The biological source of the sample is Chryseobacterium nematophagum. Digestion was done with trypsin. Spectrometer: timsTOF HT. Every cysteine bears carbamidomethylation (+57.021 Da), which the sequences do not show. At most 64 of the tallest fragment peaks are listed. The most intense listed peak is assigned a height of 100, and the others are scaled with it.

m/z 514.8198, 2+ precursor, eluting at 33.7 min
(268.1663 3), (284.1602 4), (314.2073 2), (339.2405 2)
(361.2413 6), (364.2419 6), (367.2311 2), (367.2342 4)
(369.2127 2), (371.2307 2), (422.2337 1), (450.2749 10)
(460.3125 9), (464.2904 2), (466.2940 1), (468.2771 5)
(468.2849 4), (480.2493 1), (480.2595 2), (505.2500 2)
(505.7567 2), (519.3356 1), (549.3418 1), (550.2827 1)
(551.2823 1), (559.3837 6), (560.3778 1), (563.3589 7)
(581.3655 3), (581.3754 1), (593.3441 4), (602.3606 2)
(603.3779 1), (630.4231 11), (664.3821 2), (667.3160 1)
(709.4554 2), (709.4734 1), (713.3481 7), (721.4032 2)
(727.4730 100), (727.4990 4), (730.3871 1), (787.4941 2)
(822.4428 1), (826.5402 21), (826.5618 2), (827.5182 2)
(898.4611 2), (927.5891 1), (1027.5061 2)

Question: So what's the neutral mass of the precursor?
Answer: First m/z − 1.00728, then × 2: 1027.625 Da.

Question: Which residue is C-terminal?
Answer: The residue is lysine (K).

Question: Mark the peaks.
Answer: y3 +TIK (361.2413) | y4 +V (460.3125) | y5 +V (559.3837) | y6 +A (630.4231) | y7 +P (727.4730) | y7++ (364.2419) | y8 +V (826.5402) | y9 +T (927.5891) | y9++ (464.2904) | y7-H2O (709.4554) | b3-H2O (284.1602) | int. VPA (268.1663) | int. VTI (314.2073) | int. VPAV (367.2342) | int. TVPA (369.2127) | int. AVVT (371.2307) | int. PAVVT (468.2849) | int. PAVVTI (581.3655)

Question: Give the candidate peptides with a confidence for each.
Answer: TTVPAVVTIK - near certain, 99%

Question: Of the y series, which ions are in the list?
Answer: y3, y4, y5, y6, y7, y8 and y9.

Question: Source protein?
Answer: PDZ domain-containing protein (D1631_01575, A0A3M7TCH8), residues 67 to 76; it is shared, with other genes numbering 1.

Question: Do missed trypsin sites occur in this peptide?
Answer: The peptide contains none.